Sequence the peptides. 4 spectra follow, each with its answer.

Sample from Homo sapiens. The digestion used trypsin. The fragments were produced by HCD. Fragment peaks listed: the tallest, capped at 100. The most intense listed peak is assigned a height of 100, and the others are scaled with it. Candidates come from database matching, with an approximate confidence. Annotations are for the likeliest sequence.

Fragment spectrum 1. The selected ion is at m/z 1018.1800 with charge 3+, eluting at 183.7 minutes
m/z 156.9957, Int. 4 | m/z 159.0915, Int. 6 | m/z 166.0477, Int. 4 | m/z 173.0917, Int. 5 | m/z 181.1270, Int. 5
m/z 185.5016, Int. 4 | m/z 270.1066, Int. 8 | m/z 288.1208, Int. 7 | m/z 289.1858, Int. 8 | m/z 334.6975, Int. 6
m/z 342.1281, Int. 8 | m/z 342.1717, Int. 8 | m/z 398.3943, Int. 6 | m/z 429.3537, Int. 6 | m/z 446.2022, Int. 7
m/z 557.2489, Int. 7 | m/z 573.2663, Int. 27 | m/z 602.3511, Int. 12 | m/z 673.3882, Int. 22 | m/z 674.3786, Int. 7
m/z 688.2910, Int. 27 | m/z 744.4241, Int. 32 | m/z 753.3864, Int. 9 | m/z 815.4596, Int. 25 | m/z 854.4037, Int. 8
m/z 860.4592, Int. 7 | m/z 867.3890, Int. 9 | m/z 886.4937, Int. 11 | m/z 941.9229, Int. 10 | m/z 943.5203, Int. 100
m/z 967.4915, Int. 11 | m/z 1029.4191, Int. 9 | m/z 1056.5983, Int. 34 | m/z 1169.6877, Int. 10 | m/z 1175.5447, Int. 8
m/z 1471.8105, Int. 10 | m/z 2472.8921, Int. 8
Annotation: 159.0915 -> immonium W; 270.1066 -> b3-H2O; 288.1208 -> b3; 289.1858 -> y3; 342.1281 -> int DPE; 573.2663 -> b5; 602.3511 -> y6; 673.3882 -> y7; 688.2910 -> b6; 744.4241 -> y8; 815.4596 -> y9; 886.4937 -> y10; 943.5203 -> y11; 1029.4191 -> b9; 1056.5983 -> y12; 1169.6877 -> y13
Proposed peptides:
  GTEWVDPEDPTVIAENELLGAAAAIEAAAK as its M+1 isotope (prob. 0.90)
Molecular formula: C134H211N33O48
Monoisotopic mass: 3050.5084 Da
Backbone bonds with an ion: 13 of 29
Precursor neutral mass: 3051.518 Da (M+1 peak)

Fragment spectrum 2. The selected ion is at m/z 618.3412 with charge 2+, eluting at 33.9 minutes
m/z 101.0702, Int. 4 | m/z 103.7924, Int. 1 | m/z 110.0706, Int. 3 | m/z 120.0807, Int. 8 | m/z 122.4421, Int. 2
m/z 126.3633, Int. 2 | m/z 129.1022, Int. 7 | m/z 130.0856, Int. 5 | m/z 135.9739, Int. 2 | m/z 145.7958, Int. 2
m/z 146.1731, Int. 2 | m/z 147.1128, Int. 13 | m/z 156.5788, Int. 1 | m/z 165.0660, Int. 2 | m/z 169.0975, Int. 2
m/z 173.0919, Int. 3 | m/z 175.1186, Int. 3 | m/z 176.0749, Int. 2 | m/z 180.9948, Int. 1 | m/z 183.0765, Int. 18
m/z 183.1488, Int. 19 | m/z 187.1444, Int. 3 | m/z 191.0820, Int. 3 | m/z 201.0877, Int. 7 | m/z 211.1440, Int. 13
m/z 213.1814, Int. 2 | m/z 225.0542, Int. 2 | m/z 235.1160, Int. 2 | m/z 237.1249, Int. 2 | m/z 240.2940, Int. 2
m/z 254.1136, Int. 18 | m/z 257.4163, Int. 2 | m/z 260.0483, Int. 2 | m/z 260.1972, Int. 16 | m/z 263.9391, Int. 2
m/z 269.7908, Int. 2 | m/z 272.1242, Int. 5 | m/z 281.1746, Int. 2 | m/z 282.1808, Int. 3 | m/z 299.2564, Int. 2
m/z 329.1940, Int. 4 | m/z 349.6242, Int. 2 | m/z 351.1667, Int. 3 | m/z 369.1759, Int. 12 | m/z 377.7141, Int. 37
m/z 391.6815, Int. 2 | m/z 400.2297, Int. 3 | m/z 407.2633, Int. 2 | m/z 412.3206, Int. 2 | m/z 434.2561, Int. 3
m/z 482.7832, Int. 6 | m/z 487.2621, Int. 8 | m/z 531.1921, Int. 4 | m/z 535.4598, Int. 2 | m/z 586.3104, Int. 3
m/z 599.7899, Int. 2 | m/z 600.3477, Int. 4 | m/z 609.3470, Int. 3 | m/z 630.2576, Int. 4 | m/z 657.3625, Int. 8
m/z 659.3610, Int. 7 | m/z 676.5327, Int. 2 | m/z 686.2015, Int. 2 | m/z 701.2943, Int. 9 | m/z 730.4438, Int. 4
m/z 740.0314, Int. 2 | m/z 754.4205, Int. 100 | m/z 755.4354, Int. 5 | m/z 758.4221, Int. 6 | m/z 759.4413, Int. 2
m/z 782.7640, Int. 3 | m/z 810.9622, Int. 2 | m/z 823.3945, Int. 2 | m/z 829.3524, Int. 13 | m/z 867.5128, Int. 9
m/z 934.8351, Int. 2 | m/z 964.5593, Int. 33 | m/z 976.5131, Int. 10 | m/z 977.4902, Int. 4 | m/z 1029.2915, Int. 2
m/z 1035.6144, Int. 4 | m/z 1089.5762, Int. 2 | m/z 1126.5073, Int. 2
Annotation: 169.0975 -> int AP; 173.0919 -> a2; 175.1186 -> y1; 183.0765 -> b2-H2O; 183.1488 -> int PL-CO; 201.0877 -> b2; 211.1440 -> int PL; 254.1136 -> b3-H2O; 272.1242 -> b3; 282.1808 -> int APL; 329.1940 -> y3; 351.1667 -> b4-H2O; 369.1759 -> b4; 377.7141 -> y8++; 400.2297 -> y4; 434.2561 -> y9++; 482.7832 -> y10++; 487.2621 -> y5; 600.3477 -> y6; 657.3625 -> y7; 754.4205 -> y8; 867.5128 -> y9; 964.5593 -> y10
Proposed peptides:
  [Acetyl]-ASAPLPGLSAPGR (prob. 0.99)
Molecular formula: C54H90N16O17
Monoisotopic mass: 1234.6670 Da
Backbone bonds with an ion: 10 of 12
Precursor neutral mass: 1234.668 Da

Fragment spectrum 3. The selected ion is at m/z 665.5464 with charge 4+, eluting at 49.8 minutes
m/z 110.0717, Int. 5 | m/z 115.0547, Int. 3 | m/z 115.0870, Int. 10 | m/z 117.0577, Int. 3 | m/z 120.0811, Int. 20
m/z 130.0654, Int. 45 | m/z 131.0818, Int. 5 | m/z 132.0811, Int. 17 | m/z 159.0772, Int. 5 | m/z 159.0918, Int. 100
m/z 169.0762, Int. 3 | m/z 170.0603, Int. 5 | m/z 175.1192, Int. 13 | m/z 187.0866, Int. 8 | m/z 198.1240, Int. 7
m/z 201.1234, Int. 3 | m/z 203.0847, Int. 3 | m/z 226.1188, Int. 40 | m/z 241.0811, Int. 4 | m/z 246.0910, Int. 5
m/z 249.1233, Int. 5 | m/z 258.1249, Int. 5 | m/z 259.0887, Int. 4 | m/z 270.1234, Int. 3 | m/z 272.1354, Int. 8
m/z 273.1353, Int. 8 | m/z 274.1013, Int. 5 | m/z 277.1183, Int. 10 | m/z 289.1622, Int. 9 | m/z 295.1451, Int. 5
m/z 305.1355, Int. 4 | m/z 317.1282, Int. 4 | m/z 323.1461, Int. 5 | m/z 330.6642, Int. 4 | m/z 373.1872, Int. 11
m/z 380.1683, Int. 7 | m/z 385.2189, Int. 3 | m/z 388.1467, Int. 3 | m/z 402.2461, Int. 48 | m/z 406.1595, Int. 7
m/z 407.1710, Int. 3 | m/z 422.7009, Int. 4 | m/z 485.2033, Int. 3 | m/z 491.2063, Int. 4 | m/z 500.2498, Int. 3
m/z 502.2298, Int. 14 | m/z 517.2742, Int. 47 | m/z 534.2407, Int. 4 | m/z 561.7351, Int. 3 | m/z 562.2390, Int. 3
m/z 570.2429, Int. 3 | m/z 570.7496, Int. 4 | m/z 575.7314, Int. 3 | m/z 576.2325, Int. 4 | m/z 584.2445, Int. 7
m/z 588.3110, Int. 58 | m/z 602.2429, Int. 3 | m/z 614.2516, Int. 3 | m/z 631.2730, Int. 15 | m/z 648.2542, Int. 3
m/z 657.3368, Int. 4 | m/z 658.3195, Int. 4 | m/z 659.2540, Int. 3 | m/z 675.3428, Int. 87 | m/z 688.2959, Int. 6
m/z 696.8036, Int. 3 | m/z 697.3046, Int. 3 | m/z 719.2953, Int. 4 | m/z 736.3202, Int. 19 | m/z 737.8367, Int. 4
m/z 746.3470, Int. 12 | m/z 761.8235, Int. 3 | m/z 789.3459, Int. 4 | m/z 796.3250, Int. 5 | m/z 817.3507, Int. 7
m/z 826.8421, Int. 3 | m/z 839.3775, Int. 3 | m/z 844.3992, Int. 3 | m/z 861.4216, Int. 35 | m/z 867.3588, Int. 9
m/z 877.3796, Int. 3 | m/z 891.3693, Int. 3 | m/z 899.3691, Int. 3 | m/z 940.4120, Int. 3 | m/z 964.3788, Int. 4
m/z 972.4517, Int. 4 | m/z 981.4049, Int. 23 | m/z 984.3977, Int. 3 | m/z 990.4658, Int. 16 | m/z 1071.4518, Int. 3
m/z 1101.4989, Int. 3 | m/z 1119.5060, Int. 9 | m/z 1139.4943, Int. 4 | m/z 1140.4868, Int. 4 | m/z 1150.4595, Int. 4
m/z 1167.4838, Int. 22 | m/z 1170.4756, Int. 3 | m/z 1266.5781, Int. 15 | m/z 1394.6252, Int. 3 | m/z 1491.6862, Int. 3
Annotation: 110.0717 -> immonium H; 120.0811 -> immonium F; 131.0818 -> int SA-CO; 159.0772 -> int SA; 159.0918 -> immonium W; 175.1192 -> y1; 198.1240 -> int PQ-CO; 203.0847 -> int MA; 226.1188 -> int PQ; 246.0910 -> int MN; 249.1233 -> int FE-CO; 272.1354 -> y2-NH3; 274.1013 -> int SAD; 277.1183 -> int FE; 289.1622 -> y2; 305.1355 -> b3-H2O; 317.1282 -> int AMN; 323.1461 -> b3; 373.1872 -> int PQF; 380.1683 -> b4; 385.2189 -> y3-NH3; 402.2461 -> y3; 406.1595 -> int FEE; 422.7009 -> y7-NH3++; 491.2063 -> b10++; 500.2498 -> y4-NH3; 502.2298 -> int PQFE; 517.2742 -> y4; 534.2407 -> b6; 575.7314 -> b11-NH3++; 576.2325 -> b11-NH3++ iso1; 584.2445 -> b11++; 588.3110 -> y5; 602.2429 -> int PGMAMN; 631.2730 -> int PQFEE; 648.2542 -> b7-NH3; 657.3368 -> y6-H2O; 658.3195 -> y6-NH3; 675.3428 -> y6; 696.8036 -> b13++; 697.3046 -> b13++ iso1; 719.2953 -> b8-NH3; 736.3202 -> b8; 737.8367 -> y12-NH3++; 746.3470 -> y12++; 761.8235 -> b14-NH3++; 817.3507 -> int PQFEEW; 844.3992 -> y7-NH3; 861.4216 -> y7; 867.3588 -> b9; 964.3788 -> b10-NH3; 972.4517 -> y8-H2O; 981.4049 -> b10; 990.4658 -> y8; 1071.4518 -> b19++; 1101.4989 -> y9-H2O; 1119.5060 -> y9; 1139.4943 -> a11; 1150.4595 -> b11-NH3; 1167.4838 -> b11; 1266.5781 -> y10; 1394.6252 -> y11; 1491.6862 -> y12
Proposed peptides:
  ANHGPGMAMNWPQFEEWSADLNR as its M+1 isotope (prob. 0.90)
Molecular formula: C116H164N34O35S2
Monoisotopic mass: 2657.1540 Da
Backbone bonds with an ion: 18 of 22
Precursor neutral mass: 2658.156 Da (M+1 peak)

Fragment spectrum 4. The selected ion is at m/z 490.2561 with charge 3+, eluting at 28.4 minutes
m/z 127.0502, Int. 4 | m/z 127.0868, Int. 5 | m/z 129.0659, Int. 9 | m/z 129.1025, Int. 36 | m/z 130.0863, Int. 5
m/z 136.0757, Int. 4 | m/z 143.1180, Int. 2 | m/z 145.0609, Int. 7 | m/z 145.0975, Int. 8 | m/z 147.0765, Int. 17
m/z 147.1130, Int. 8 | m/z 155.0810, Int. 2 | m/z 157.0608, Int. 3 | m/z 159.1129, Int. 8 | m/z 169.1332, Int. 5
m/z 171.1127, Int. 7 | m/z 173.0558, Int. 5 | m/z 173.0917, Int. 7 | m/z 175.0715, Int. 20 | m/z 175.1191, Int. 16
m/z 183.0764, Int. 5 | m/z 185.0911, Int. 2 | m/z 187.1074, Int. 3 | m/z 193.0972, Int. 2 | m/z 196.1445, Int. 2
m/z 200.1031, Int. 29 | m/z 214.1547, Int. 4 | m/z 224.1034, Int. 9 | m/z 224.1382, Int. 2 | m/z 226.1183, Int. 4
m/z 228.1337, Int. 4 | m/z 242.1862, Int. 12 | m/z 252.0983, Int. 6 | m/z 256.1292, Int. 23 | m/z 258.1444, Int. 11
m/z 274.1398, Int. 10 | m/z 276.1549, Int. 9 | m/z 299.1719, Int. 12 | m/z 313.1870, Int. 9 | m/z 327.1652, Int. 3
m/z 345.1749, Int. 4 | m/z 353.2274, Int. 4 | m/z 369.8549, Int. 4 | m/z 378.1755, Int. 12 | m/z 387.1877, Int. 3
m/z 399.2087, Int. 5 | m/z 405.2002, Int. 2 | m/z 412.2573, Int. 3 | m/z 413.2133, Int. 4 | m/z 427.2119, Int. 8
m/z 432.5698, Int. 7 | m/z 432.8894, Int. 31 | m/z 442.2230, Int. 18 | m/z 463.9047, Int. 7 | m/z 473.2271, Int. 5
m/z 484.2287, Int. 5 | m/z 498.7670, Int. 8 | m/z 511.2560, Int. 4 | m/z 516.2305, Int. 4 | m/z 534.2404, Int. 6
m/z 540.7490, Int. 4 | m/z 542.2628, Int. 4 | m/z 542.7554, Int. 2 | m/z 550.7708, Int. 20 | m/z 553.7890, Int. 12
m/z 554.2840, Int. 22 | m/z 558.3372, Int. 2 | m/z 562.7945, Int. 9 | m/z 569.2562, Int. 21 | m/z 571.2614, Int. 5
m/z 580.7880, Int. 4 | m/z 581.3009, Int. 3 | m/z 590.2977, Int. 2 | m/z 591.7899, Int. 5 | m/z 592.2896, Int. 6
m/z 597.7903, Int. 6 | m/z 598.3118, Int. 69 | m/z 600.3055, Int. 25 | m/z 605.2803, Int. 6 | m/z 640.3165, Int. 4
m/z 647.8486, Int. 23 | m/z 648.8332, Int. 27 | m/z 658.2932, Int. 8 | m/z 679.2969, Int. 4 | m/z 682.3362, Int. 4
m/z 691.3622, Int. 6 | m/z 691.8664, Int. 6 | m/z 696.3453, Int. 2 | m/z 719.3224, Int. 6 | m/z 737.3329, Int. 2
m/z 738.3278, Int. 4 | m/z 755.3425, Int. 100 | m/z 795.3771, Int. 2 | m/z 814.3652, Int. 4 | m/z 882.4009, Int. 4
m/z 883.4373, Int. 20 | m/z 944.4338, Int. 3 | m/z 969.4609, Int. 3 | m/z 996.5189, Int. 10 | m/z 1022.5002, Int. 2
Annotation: 127.0502 -> int SG-H2O; 143.1180 -> int VA-CO; 145.0609 -> int SG; 147.0765 -> a2; 157.0608 -> b2-H2O; 159.1129 -> int SV-CO; 171.1127 -> int VA; 175.0715 -> b2; 175.1191 -> y1; 185.0911 -> int PS; 187.1074 -> int SV; 200.1031 -> int AQ; 242.1862 -> int IK; 256.1292 -> b3-H2O; 258.1444 -> int SVA; 274.1398 -> b3; 299.1719 -> int VAQ; 313.1870 -> int AQI; 327.1652 -> b4-H2O; 345.1749 -> b4; 378.1755 -> y7++; 399.2087 -> y11+++; 412.2573 -> int VAQI; 442.2230 -> y8++; 484.2287 -> y4; 498.7670 -> y9++; 553.7890 -> y10-H2O++; 554.2840 -> y10-NH3++; 562.7945 -> y10++; 571.2614 -> y5; 581.3009 -> b12-H2O++; 598.3118 -> y11++; 647.8486 -> y12++; 658.2932 -> y6; 691.3622 -> y13++; 691.8664 -> y13++ iso1; 737.3329 -> y7-H2O; 755.3425 -> y7; 883.4373 -> y8; 996.5189 -> y9
Proposed peptides:
  SSVAQIKPSSGHDR (prob. 0.99)
Molecular formula: C60H101N21O22
Monoisotopic mass: 1467.7430 Da
Backbone bonds with an ion: 11 of 13
Precursor neutral mass: 1467.746 Da